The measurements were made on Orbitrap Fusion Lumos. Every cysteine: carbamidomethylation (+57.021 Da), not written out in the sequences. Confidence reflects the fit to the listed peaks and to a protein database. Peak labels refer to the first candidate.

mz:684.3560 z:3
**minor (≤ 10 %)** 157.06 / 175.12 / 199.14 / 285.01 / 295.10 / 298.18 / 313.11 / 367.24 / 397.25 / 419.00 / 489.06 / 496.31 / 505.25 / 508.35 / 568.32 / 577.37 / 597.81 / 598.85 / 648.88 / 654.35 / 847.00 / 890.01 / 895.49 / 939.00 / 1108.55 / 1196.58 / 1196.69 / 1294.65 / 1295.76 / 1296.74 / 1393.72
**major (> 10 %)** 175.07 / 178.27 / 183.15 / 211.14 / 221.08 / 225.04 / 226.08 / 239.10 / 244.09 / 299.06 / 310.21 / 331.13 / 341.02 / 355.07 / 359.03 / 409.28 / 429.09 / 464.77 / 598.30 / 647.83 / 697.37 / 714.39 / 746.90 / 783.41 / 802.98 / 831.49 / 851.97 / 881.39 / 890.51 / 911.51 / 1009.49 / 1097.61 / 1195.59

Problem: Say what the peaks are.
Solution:
- y1, 175.12
- y6, 714.39
- y7, 881.39
- y8, 1009.49
- y8++, 505.25
- y9, 1108.55
- y10, 1195.59
- y10++, 598.30
- y11, 1294.65
- y11++, 647.83
- y12, 1393.72
- y12++, 697.37
- y13++, 746.90
- y15++, 851.97
- y16++, 895.49
- b2, 175.07
- y7-H3PO4, 783.41
- y8-H3PO4, 911.51
- y10-H3PO4, 1097.61
- y11-H3PO4, 1196.69
- y11-H3PO4++, 598.85
- y12-H3PO4, 1295.76
- y15-H3PO4++, 802.98
- b2-H2O, 157.06
- b3-H2O, 244.09
- b4-H2O, 331.13
- PL-CO internal, 183.15
- VV internal, 199.14
- PL internal, 211.14
- SPL internal, 298.18
- PLV internal, 310.21
- SPLV internal, 397.25
- PLVV internal, 409.28
- PLVVV internal, 508.35
- y10 isotope, 1196.58
- y12-H3PO4 isotope, 1296.74

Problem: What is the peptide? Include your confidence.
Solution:
1. SSSSPLVVVSVKS[Phospho]PNQSLR 0.98

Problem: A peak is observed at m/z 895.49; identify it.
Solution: The peak at m/z 895.49 belongs to y16++, i.e. the last 16 residues (SPLVVVSVKSPNQSLR), charge 2+.

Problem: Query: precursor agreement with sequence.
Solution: Using the theoretical m/z of 684.3559, one obtains an error of +0.1 ppm.

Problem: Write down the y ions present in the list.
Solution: y1, y6, y7, y8, y9, y10, y11, y12, y13, y15 and y16.